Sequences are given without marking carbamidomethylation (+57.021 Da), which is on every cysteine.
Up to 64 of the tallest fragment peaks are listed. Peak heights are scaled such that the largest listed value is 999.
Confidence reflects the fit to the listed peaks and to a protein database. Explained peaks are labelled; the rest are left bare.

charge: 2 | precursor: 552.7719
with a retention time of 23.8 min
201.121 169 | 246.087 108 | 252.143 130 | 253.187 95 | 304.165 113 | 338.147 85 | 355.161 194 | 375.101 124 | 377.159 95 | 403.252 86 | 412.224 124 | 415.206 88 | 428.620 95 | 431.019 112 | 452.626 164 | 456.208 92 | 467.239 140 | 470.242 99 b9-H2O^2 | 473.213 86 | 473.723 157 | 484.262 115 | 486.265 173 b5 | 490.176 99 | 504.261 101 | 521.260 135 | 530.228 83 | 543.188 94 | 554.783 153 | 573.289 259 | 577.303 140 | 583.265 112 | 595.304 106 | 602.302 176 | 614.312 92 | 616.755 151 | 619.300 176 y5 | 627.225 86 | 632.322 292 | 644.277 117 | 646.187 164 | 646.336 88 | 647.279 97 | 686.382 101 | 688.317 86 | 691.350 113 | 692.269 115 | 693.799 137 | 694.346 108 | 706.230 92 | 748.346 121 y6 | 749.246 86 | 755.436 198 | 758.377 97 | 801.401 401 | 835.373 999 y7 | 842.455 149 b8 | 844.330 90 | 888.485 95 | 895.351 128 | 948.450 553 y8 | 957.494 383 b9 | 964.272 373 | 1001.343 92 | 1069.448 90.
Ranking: {"GVLSEKDIDE": "99%"}
Modifications: none
Calculated mass: 1103.5346 Da
Error: -4.9 ppm
Intensity explained: 27%
Protein: Signal recognition particle protein (srp, A0A0H3CCF4)
Location: 20-29
Neutral mass: 1103.529 Da
Order not shown by the fragments: G1-V2, K6-I8

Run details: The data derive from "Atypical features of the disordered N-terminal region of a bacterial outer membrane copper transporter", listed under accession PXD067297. Organism: Caulobacter vibrioides NA1000. Experimental condition: strain: NA1000; medium: PYE. The sample was digested using trypsin. MS instrument: timsTOF Pro.